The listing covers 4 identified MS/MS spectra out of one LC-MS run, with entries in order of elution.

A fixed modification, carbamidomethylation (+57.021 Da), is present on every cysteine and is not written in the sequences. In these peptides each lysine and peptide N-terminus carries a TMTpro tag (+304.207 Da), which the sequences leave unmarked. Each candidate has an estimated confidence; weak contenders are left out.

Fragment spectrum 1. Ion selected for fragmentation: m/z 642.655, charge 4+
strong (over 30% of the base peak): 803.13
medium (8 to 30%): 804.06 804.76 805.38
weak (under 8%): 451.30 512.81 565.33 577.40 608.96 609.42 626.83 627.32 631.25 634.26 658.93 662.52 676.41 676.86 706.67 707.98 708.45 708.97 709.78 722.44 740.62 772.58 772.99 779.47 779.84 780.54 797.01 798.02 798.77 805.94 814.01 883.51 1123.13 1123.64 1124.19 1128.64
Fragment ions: 451.30 y1 +K, 883.51 y2 +K, 707.98 y7 2+, 772.58 y8 2+ +E, 626.83 b6 2+, 676.41 b7 2+ +V
Interpretation: SKAEEVVSFVKK
Certainty: very likely, 90%
Formula: C93[13C]28H203N19[15N]8O31 | Theoretical neutral mass: 2566.5841 Da | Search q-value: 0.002 | Observed mass: 2566.591 Da

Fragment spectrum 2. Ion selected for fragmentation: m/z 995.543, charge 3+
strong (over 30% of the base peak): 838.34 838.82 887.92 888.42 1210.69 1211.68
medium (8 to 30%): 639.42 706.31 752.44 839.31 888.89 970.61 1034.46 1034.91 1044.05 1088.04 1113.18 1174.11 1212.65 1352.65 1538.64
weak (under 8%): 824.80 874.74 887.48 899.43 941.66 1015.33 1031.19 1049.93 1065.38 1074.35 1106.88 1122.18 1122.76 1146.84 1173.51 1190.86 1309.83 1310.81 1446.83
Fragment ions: 639.42 y3 +TSK, 752.44 y4 +I, 899.43 y5 +F, 1210.69 y8 +PLT, 1309.83 y9 +V, 1446.83 y10 +H, 706.31 b5, 1352.65 b11, 1538.64 b12 +W, 838.82 b13 2+ +H, 887.92 b14 2+ +V, 1173.51 b19 2+, 1034.46 b17-H2O 2+ or y15 2+, 1211.68 y8 13C, 1310.81 y9 13C
Interpretation: GSEGAPDTGYLWHVPLTFITSK
Certainty: very likely, 90%
Formula: C126[13C]14H212N28[15N]4O39 | Theoretical neutral mass: 2983.5941 Da | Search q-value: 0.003 | Protein match: Aminopeptidase (ERAP1, A0A1D5Q8U0) | Taxon: Macaca mulatta | Observed mass: 2983.607 Da

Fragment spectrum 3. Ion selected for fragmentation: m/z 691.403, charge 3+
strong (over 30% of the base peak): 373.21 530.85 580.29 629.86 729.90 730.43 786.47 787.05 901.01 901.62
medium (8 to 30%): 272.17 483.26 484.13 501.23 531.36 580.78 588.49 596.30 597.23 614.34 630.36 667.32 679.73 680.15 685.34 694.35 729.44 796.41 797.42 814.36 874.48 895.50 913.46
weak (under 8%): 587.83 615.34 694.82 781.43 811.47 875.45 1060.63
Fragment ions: 272.17 y2 +PR, 373.21 y3 +T, 501.23 y4 +Q, 614.34 y5 +L, 685.34 y6 +A, 814.36 y7 +E, 913.46 y8 +V, 588.49 b3 +ALV, 874.48 b6 +SAQ, 1060.63 b7 +W, 530.85 b7 2+, 580.29 b8 2+ +V, 629.86 b9 2+ +V, 694.35 b10 2+ +E, 729.90 b11 2+ +A, 786.47 b12 2+ +L, 901.01 b14 2+ +QT, 483.26 y4-H2O, 596.30 y5-H2O, 667.32 y6-H2O, 796.41 y7-H2O, 895.50 y8-H2O, 484.13 y4-H2O 13C, 615.34 y5 13C, 875.45 b6 13C
Interpretation: ALVSAQWVVEALQTPR
Certainty: near certain, 99%
Formula: C88[13C]7H155N23[15N]2O26 | Theoretical neutral mass: 2071.1751 Da | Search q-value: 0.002 | Observed mass: 2071.187 Da

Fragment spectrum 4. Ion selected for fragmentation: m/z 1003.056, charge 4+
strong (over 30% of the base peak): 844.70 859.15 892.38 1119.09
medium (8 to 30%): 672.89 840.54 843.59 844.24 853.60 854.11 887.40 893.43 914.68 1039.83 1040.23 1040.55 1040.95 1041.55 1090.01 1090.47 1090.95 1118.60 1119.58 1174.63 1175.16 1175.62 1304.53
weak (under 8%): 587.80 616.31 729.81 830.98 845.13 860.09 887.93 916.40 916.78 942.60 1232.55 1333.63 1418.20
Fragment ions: 892.38 y8, 1090.47 y17 2+, 1119.09 y18 2+ +G, 1175.62 y19 2+ +L, 1232.55 y20 2+ +D, 1304.53 y22 2+ +GS, 1333.63 y23 2+ +G, 1418.20 y25 2+ +GI, 1174.63 b8, 587.80 b8 2+, 616.31 b9 2+ +G, 672.89 b10 2+ +I, 830.98 b14 2+, 893.43 y8 13C
Interpretation: TITDVINIGIGGSDLGPLMVTEALKPYSSEGPR
Certainty: very likely, 90%
Formula: C165[13C]14H296N40[15N]4O56S | Theoretical neutral mass: 4008.1739 Da | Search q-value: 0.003 | Protein match: Glucose-6-phosphate isomerase (GPI, A0A1D5Q5F5) | Taxon: Macaca mulatta | Observed mass: 4008.195 Da

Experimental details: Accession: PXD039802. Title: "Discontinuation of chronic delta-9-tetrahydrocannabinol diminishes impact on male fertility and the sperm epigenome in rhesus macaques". In terms of species, the sample is from Macaca mulatta. The sample: run type: fraction series; material: seminal fluid; mixed conditions: pre-THC, moderate THC, heavy THC and post-discontinuation samples plus pooled reference. The proteins were cleaved with trypsin. Spectra from Orbitrap Fusion. The fragment scans are low resolution (about ±0.5 m/z).